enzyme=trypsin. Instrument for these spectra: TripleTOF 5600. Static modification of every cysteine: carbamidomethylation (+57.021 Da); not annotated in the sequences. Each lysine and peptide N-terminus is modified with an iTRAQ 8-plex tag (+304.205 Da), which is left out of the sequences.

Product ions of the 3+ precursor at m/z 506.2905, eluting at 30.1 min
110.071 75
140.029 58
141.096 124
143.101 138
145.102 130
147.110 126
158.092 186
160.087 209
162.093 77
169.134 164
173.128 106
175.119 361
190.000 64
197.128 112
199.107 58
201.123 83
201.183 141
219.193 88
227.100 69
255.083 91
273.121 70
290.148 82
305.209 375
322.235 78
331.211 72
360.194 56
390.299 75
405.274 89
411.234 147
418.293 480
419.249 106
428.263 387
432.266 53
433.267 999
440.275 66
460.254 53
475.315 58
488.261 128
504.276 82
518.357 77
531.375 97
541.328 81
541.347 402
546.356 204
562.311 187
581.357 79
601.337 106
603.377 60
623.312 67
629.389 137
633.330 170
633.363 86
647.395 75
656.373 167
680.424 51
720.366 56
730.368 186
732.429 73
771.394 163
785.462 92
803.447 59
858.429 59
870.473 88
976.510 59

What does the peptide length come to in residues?
It has 11 residues.

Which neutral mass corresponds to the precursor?
1515.850 Da, which is the difference m/z − 1.00728 multiplied by 3.

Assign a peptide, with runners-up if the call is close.
ILQGAPETLDR
Confidence: fairly high

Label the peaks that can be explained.
158.092: y1-NH3, 175.119: y1, 273.121: y2-NH3, 290.148: y2, 305.209: tag ion, 390.299: a1, 418.293: b1, 504.276: y4, 531.375: b2, 633.330: y5, 730.368: y6, 858.429: y8

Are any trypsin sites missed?
No, none.

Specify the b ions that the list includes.
b1 and b2.

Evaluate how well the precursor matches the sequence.
The theoretical value, m/z 506.2927, yields a relative error of -4.4 ppm.